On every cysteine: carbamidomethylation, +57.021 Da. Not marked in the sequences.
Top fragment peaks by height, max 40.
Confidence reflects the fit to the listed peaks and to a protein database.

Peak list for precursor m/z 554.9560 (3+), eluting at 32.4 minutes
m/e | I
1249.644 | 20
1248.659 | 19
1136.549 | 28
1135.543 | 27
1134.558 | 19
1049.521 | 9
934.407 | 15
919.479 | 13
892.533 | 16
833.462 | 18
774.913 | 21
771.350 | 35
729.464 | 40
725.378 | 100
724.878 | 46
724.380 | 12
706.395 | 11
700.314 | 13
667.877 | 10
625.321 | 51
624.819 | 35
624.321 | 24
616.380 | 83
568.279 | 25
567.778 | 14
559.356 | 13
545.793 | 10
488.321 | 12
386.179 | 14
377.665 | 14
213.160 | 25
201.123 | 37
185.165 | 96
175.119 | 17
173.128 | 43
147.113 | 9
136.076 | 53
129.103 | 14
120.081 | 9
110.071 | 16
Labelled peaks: 110.07 is imm. H, 136.08 is imm. Y, 175.12 is y1, 377.67 is b7-NH3^2, 386.18 is b7^2, 488.32 is y4, 559.36 is y5, 616.38 is y6, 700.31 is b6, 724.88 is y13^2, 729.46 is y7, 771.35 is b7, 892.53 is y8, 934.41 is b8
Possible identities:
1. TLHSM[Oxidation]NAYLGASLIR | 90%
Mods: oxidation on M5
Monoisotopic mass: 1661.8559 Da
Matched intensity: 36%
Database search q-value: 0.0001
Protein's organism: Scophthalmus maximus

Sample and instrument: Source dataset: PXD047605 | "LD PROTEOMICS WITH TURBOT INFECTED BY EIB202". Derived from Scophthalmus maximus. Sample details: material: liver lipid droplets; time: 48 hours post-injection; treatment: PBS injection (control). The protein sample was treated with trypsin for digestion. Spectra were acquired by HCD fragmentation; the instrument was Q Exactive HF.